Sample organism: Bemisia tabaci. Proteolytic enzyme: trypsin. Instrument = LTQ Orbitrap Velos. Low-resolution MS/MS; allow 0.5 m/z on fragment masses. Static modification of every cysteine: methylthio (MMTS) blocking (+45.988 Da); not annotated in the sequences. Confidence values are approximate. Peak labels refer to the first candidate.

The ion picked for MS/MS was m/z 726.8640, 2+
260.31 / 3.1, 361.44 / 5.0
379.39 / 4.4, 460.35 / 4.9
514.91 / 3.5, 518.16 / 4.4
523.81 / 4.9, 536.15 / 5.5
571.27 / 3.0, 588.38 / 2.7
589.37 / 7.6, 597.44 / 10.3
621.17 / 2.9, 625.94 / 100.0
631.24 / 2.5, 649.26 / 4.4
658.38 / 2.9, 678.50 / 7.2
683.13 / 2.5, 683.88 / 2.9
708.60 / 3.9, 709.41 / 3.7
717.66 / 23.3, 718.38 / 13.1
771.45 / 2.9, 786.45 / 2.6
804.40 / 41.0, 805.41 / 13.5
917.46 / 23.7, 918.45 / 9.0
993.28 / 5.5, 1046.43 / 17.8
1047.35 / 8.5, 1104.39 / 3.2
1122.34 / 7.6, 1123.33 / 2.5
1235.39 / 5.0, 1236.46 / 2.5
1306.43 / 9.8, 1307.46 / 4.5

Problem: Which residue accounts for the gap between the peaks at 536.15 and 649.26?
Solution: With a residue mass of 113.08, leucine or isoleucine (L/I) matches the gap of 113.11.

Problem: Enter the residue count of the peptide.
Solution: A total of 13 residues.

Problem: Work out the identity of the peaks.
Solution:
- 460.35: y4
- 518.16: b5-H2O
- 523.81: y9(2+)
- 536.15: b5
- 571.27: y5-H2O
- 589.37: y5
- 597.44: y10(2+)
- 621.17: a6
- 625.94: y11(2+)
- 631.24: b6-H2O
- 649.26: b6
- 717.66: parent-H2O(2+)
- 786.45: y7-H2O
- 804.40: y7
- 805.41: y7+i
- 917.46: y8
- 918.45: y8+i
- 993.28: b9
- 1046.43: y9
- 1047.35: y9+i
- 1104.39: b10-H2O
- 1122.34: b10
- 1123.33: b10+i
- 1235.39: b11
- 1236.46: b11+i
- 1306.43: b12
- 1307.46: b12+i

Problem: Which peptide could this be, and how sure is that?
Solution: SDGFEISKEELAK (prob. 0.99)

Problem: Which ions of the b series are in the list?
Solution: b5, b6, b9, b10, b11 and b12.